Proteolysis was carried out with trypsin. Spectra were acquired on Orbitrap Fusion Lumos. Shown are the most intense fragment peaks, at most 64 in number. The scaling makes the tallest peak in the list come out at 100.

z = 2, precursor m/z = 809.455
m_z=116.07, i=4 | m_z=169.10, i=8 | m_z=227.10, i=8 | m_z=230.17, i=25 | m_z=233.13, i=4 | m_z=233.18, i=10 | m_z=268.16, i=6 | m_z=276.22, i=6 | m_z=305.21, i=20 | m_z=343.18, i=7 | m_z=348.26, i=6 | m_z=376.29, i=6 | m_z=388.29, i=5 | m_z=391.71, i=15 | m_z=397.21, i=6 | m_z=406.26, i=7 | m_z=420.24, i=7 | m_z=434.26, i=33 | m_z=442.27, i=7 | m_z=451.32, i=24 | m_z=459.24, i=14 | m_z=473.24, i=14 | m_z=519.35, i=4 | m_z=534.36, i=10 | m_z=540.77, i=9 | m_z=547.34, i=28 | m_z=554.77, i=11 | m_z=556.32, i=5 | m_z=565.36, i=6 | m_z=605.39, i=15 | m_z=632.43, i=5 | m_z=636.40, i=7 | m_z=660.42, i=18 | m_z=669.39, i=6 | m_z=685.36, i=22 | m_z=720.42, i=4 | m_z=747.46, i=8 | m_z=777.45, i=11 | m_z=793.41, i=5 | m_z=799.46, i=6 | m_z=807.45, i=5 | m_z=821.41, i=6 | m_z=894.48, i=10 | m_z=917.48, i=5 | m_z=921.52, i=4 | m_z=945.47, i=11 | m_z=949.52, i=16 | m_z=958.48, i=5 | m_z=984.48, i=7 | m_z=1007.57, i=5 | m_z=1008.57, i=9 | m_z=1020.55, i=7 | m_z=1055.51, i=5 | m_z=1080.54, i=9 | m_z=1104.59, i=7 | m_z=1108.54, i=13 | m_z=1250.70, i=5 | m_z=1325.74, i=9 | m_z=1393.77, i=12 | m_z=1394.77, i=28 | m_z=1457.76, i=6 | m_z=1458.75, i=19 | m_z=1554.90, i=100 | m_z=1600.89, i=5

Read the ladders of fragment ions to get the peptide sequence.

For precursor m/z 809.455 and charge 2+: neutral mass 1616.895 Da.

y ions: C-terminus first, starting mass water plus a proton (19.018):
y1 451.32: +432.30 = K(+304.21)
y3 669.39: +218.07 = a gap, perhaps A + M(+15.99), or M + S
y? 958.48: +289.09 = a gap, perhaps C + W
Remaining mass between the last y ion and MH+: 659.42 = a gap (residues unknown)

b series, N-terminal end first, starting from the mass of a proton (1.007):
b1 434.26: +433.25 = E with the terminal +304.21
b2 547.34: +113.08 = L/I
b3 660.42: +113.08 = L/I
b4 747.46: +87.04 = S
b6 949.52: +202.06 = a gap, perhaps A + M, or C + V, or D + S
b7 1020.55: +71.03 = A
Whole peptide (MH+, less water) minus the last b ion: 579.34 = a gap, perhaps K(+304.21) + M(+15.99)

Between the cleavages of b 1020.55 and y 451.32, by the precursor mass: 147.04 = M(+15.99)

So far the sequence reads (+304.21)-ELLS{202.06}AM(+15.99)K(+304.21), with masses in place of the unread parts. L is written for L/I.

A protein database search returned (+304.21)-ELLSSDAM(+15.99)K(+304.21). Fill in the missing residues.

SD accounts for the 202.06 gap (calc. 202.059).
Calculated mass 1616.894 Da; observed 1616.895 Da.

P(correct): 0.99
Peak annotations: 451.32 -> y1, 669.39 -> y3, 958.48 -> y6, 434.26 -> b1, 547.34 -> b2, 660.42 -> b3, 747.46 -> b4, 949.52 -> b6, 1020.55 -> b7, 534.36 -> y2-CH4SO, 605.39 -> y3-CH4SO, 720.42 -> y4-CH4SO, 807.45 -> y5-CH4SO, 894.48 -> y6-CH4SO, 1007.57 -> y7-CH4SO, 406.26 -> a1, 519.35 -> a2, 632.43 -> a3, 921.52 -> a6, 777.45 -> prec-CH4SO^2, 305.21 -> cleaved tag